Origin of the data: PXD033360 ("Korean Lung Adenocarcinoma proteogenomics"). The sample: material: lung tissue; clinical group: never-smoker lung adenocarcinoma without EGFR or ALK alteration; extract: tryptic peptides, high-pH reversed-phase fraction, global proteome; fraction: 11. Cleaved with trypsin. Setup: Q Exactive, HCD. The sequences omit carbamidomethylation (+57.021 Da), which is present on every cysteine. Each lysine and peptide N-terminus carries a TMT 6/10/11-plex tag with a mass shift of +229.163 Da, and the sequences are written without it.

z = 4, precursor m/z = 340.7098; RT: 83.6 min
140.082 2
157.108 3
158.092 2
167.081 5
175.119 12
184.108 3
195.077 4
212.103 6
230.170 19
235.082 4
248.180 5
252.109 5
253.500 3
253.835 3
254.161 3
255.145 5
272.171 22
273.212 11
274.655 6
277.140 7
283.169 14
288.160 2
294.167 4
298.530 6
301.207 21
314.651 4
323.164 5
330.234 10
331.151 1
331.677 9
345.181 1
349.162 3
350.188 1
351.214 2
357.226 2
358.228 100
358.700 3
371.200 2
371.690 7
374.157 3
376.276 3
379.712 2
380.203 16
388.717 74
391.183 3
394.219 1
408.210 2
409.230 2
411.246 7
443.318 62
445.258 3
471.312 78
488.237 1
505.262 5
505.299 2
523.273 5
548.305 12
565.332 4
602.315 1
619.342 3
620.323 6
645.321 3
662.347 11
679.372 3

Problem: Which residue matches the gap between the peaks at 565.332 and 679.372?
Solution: The match is asparagine (N): gap 114.040, residue mass 114.043.

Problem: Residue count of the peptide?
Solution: Peptide length = 10 residues.

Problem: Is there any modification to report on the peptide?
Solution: No, none.

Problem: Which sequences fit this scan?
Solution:
1. AGLLPNHRPR (confident, 99%)

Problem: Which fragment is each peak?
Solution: y1 = 175.119 | y2 = 272.171 | y4 = 565.332 | y4^2+ = 283.169 | y5 = 679.372 | y6^2+ = 388.717 | y7^2+ = 445.258 | b1 = 301.207 | b2 = 358.228 | b3 = 471.312 | y1-H2O = 157.108 | y1-NH3 = 158.092 | y2-H2O = 254.161 | y2-NH3 = 255.145 | y3-NH3 = 411.246 | y4-NH3 = 548.305 | y4-NH3^2+ = 274.655 | y5-NH3 = 662.347 | y5-NH3^2+ = 331.677 | y6-NH3^2+ = 380.203 | a1 = 273.212 | a2 = 330.234 | a3 = 443.318 | int PN-CO = 184.108 | int PN = 212.103 | int NH = 252.109 | int HR = 294.167 | int PNH = 349.162 | int NHR = 408.210 | int PNHR = 505.262 | int PNHRP = 602.315 | cleaved tag = 230.170

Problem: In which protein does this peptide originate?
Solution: Large ribosomal subunit protein mL66 (MRPS18A, Q9NVS2), residues 125 to 134.

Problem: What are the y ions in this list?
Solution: y1, y2, y4, y5, y6 and y7.

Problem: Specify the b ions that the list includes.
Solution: b1, b2 and b3.